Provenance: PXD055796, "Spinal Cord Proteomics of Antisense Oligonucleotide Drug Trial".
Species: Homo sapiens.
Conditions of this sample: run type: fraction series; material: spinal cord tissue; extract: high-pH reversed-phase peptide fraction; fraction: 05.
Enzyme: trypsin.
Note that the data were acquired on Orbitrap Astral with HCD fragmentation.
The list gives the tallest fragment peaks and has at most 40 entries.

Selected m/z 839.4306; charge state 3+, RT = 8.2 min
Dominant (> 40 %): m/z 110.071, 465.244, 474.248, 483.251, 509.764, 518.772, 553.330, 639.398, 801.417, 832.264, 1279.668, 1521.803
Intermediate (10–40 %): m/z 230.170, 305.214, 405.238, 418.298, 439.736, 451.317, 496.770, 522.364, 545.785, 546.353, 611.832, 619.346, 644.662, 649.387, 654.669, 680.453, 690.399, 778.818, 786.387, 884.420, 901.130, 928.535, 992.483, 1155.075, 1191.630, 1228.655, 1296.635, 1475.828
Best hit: (tmtpro)-TFHTSSAAIGNQLYVFGGGER - 0.90
Theoretical neutral mass: 2515.2780 Da
From protein: Rab9 effector protein with kelch motifs (RABEPK, Q7Z6M1)
Taxon: Homo sapiens
Measured neutral mass: 2515.270 Da
Residues the ladder does not order: T1-F2, T4-S5, A8-I9, G10-L13, Y14-R21
Annotation: Imm-H at 110.071, tag ion at 305.214, b(5)^2+ at 439.736, b(6)-18^2+ at 474.248, b(6)^2+ at 483.251, b(7)-18^2+ at 509.764, b(7)^2+ at 518.772, b(2) at 553.330, b(3) at 690.399, y(8) at 884.420, y(12) at 1296.635